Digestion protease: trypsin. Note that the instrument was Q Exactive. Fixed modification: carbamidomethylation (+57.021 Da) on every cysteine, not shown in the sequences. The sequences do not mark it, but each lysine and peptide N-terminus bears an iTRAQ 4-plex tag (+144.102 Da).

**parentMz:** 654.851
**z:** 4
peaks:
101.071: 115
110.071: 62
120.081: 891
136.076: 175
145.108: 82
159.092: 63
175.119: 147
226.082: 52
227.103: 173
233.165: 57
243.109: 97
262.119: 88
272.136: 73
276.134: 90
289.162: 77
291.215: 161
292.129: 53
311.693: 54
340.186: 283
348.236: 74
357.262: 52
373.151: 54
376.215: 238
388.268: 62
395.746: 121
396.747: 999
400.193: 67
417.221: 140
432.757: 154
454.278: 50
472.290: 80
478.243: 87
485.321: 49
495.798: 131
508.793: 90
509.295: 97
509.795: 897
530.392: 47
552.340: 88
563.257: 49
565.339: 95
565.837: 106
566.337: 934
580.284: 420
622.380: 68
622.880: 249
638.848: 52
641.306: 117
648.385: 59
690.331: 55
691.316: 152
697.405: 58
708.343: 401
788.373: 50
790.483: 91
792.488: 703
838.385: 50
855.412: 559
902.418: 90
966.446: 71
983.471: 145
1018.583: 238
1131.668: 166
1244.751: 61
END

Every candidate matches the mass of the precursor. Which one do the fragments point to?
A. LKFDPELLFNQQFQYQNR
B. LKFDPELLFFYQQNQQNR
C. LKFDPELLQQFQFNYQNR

A, peptide LKFDPELLFNQQFQYQNR. The matched b and y ions number 16 for A, 12 for B and 13 for C.

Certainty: 0.99
Assigned peaks: 101.07 (Q immonium), 120.08 (F immonium), 136.08 (Y immonium), 145.11 (intact tag), 175.12 (y(1)), 227.10 (int(PE)), 243.11 (int(NQ)), 262.12 (int(FN)), 272.14 (y(2)-NH3), 276.13 (int(QF)), 289.16 (y(2)), 292.13 (int(QY)), 340.19 (int(PEL)), 396.75 (b(4) 2+), 400.19 (y(3)-NH3), 417.22 (y(3)), 509.80 (b(6) 2+), 530.39 (b(2)), 563.26 (y(4)-NH3), 566.34 (b(7) 2+), 580.28 (y(4)), 622.88 (b(8) 2+), 691.32 (y(5)-NH3), 708.34 (y(5)), 792.49 (b(4)), 838.39 (y(6)-NH3), 855.41 (y(6)), 966.45 (y(7)-NH3), 983.47 (y(7)), 1018.58 (b(6)), 1131.67 (b(7)), 1244.75 (b(8))